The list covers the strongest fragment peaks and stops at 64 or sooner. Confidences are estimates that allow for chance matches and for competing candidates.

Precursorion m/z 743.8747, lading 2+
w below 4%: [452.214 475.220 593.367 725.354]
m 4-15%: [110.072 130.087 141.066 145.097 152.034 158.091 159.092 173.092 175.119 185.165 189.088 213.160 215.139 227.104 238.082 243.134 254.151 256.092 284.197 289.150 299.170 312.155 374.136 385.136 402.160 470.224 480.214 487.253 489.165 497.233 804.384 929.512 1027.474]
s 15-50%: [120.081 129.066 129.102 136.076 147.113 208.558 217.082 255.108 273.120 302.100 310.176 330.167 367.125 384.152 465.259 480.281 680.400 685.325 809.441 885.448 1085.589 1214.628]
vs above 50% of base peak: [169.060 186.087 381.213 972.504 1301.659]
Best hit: GQSELYESIVAYK 99%
Formula: C67H103N15O23; Theoretical neutral mass: 1485.7351 Da; Matched intensity: 71%; Order taken from the database: G1-Q2
Fragment ions: y1-H2O 129.102, y1-NH3 130.087, imm(Y) 136.076, y1 147.113, a2 158.091, b2-NH3 169.060, IV-CO internal 185.165, b2 186.087, SE-CO internal 189.088, IV internal 213.160, EL-CO internal 215.139, SE internal 217.082, EL internal 243.134, b3-H2O 255.108, b3-NH3 256.092, b3 273.120, IVA internal 284.197, y2 310.176, SEL-H2O internal 312.155, SEL internal 330.167, y3 381.213, b4-H2O 384.152, b4-NH3 385.136, b4 402.160, y4 480.281, b5-H2O 497.233, y5 593.367, y6 680.400, y7 809.441, y8 972.504, y9 1085.589, y10 1214.628, y11 1301.659

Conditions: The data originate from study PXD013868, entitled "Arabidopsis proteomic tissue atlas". Material from Arabidopsis thaliana was analysed. Recorded for this sample: strain: Columbia-0; genotype: wild type. Proteolytic enzyme: trypsin. Data were collected with HCD fragmentation on Q Exactive HF.